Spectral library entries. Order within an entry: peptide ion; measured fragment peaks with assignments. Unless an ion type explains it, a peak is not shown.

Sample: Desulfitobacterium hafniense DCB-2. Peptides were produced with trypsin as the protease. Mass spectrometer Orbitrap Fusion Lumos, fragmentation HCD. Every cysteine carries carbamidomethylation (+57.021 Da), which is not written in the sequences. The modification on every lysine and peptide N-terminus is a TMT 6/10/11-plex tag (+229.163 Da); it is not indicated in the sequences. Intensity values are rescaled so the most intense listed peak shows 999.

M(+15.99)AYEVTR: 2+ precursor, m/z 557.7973
102.056 40 immonium E
112.088 42 immonium R-NH3
136.077 58 immonium Y
158.094 150 y1-NH3
175.121 475 y1
230.172 601 cleaved tag
259.142 92 y2-NH3
375.238 70 y3
384.248 47 b2-CH4SO
504.285 999 y4
525.797 818 precursor-CH4SO²⁺
547.313 73 b3-CH4SO
676.356 282 b4-CH4SO
738.384 127 y6
740.355 38 b4
775.425 96 b5-CH4SO
821.421 64 b5-H2O
Reliability: 95%

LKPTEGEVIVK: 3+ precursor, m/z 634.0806
187.073 37 EG internal
230.172 999 cleaved tag
315.263 163 a1
343.258 253 b1
350.763 148 b2²⁺
376.280 452 y1
449.815 54 b4²⁺
475.349 470 y2
514.219 55 PTEGE internal
514.337 135 b5²⁺
542.848 97 b6²⁺
588.435 316 y3
607.370 601 b7²⁺
613.289 61 PTEGEV internal
628.077 37 precursor-H2O³⁺
656.905 273 b8²⁺
672.524 53 a2
687.504 162 y4
700.520 156 b2
713.447 103 b9²⁺
779.492 76 y10²⁺
779.994 84 y10²⁺ isotope
816.548 39 y5
1002.613 41 y7
1185.736 41 a7
1200.715 195 y9
1213.732 126 b7
1312.800 68 b8
Reliability: 99%

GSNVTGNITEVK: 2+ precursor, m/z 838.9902
228.137 42 NI internal
230.172 999 cleaved tag
231.100 40 TE internal
259.199 56 a1
273.122 61 TGN internal
287.194 119 b1
346.232 149 a2
374.227 214 b2
376.279 555 y1
386.207 40 TGNI internal
460.276 247 a3
475.349 270 y2
488.271 720 b3
559.346 385 a4
587.341 303 b4
604.393 163 y3
660.394 76 a5
670.378 41 b5-H2O
688.389 208 b5
705.441 252 y4
745.410 193 b6
818.525 92 y5
829.983 38 precursor-H2O²⁺
830.477 60 precursor-NH3²⁺
831.459 182 a7
842.427 39 b7-NH3
859.455 619 b7
932.571 65 y6
944.544 127 a8
972.540 214 b8
989.591 112 y7
1055.581 72 b9-H2O
1073.591 102 b9
1090.639 102 y8
1174.634 62 a10
1185.609 74 b10-NH3
1202.631 214 b10
1301.700 35 b11
Reliability: 99%

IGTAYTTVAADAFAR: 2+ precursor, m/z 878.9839
120.082 65 immonium F
136.077 58 immonium Y
158.094 66 y1-NH3
175.120 233 y1
191.120 51 AF-CO internal
219.115 72 AF internal
229.131 110 y2-NH3
230.172 999 cleaved tag
246.158 43 y2
258.111 79 AAD internal
315.262 220 a1
343.257 193 b1
376.201 56 y3-NH3
400.279 98 b2
464.265 798 y4
473.333 66 a3
501.328 168 b3
544.371 55 a4
572.366 158 b4
579.294 46 y5
707.433 44 a5
721.367 44 y7
735.429 128 b5
820.435 48 y8
836.478 113 b6
919.515 127 b7-H2O
921.483 61 y9
937.525 120 b7
1022.534 103 y10
1036.595 95 b8
1107.633 44 b9
1185.596 92 y11
1256.632 103 y12
1293.696 105 b11
1357.679 58 y13
1414.703 237 y14
Reliability: 99%